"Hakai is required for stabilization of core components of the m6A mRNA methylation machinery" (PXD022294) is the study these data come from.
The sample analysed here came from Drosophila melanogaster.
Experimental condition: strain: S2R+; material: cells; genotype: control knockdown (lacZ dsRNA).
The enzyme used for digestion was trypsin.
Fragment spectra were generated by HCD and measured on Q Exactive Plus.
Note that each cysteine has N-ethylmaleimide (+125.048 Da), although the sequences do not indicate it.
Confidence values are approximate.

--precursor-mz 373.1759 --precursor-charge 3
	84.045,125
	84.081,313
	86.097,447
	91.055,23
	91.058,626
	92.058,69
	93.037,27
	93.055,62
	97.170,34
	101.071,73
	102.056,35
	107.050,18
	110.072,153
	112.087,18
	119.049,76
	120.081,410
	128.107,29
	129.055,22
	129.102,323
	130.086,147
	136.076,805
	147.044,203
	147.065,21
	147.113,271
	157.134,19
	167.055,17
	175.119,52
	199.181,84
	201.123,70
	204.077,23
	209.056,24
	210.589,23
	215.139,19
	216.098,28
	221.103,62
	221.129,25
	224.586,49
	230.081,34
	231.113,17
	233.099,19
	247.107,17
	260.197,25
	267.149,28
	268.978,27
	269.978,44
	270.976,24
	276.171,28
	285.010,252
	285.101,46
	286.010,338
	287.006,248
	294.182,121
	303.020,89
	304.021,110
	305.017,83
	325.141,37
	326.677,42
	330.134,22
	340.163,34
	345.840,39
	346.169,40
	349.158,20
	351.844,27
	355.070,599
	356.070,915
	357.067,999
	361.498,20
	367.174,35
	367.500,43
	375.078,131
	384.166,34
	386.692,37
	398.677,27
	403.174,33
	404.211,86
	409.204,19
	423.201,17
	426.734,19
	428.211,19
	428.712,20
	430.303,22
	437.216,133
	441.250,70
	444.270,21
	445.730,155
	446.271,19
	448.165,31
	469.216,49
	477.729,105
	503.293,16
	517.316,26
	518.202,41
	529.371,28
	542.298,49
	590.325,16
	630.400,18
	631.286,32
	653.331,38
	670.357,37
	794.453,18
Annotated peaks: 147.113 y1 +K, 294.182 y2 +F, 441.250 y3 +F, 221.129 y3++, 542.298 y4 +T, 670.357 y5 +Q, 404.211 y6++ +H, 477.729 y7++ +M[+15.9949], 448.165 b3 +YM[+15.9949]H, 224.586 b3++, 129.102 y1-H2O, 130.086 y1-NH3, 276.171 y2-H2O, 653.331 y5-NH3, 326.677 y5-H2O++, 445.730 y7-CH4SO++, 469.216 y7-NH3++, 247.107 b2-CH4SO, 384.166 b3-CH4SO, 330.134 b5-H2O++, 351.844 p-CH4SO+++, 367.174 p-H2O+++, 367.500 p-NH3+++, 84.045 Imm-Q-NH3, 84.081 Imm-K-NH3, 101.071 Imm-Q, 110.072 Imm-H, 120.081 Imm-F, 136.076 Imm-Y
Top candidate: YM[+15.9949]HQTFFK
Estimated probability: 0.99
Could also be: none found
Elemental formula: C53H72N12O13S
Precursor error: -0.3 ppm
Explained intensity: 35%
Backbone bonds with an ion: 7 of 7
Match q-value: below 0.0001
Measured neutral mass: 1116.506 Da